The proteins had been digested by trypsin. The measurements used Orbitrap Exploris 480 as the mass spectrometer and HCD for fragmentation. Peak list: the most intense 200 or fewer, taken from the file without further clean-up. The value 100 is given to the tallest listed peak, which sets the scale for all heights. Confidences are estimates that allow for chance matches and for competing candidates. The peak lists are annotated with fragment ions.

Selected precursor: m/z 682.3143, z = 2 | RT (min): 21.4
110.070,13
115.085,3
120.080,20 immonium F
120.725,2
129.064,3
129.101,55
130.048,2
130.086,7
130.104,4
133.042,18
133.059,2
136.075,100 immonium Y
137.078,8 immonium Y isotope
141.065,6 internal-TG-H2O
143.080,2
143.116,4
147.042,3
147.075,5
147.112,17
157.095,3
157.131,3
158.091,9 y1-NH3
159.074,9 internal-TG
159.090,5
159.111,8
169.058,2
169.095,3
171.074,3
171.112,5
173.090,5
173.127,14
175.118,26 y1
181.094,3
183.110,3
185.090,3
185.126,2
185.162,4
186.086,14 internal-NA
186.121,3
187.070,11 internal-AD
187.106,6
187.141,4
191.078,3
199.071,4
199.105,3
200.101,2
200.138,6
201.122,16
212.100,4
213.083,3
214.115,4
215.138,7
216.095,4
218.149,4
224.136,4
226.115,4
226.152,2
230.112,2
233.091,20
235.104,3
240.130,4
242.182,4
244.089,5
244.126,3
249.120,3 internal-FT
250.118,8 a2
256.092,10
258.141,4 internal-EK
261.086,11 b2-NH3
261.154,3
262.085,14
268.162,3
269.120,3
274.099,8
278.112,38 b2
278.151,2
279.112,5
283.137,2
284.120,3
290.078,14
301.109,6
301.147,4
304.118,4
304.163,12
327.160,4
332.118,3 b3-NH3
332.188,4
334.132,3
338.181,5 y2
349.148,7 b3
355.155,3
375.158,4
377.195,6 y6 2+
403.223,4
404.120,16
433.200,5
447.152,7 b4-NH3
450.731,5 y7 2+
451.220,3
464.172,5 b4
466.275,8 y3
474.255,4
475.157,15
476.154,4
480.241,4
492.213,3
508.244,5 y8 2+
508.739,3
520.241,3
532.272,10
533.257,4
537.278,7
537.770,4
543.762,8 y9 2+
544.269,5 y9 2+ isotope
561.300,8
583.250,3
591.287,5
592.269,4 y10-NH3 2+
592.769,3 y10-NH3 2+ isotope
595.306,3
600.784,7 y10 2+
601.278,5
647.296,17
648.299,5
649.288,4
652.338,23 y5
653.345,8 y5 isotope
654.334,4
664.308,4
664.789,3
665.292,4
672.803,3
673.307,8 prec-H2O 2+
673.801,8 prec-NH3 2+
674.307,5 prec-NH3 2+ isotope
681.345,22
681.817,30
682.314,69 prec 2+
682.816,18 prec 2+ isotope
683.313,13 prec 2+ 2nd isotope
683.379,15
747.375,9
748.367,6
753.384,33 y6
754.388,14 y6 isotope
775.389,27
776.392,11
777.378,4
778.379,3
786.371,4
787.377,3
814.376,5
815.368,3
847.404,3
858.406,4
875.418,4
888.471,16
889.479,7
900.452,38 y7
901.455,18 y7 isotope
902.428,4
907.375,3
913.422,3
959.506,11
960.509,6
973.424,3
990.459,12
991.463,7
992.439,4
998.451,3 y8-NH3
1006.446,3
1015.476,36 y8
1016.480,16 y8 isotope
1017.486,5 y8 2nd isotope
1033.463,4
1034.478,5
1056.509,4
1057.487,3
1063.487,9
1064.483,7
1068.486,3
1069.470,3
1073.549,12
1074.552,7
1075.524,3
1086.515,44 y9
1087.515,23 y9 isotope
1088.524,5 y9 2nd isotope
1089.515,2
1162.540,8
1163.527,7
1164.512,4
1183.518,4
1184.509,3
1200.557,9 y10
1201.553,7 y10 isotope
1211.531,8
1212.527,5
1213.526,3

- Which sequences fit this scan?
  - YNADFTGEKYR (prob. 99%)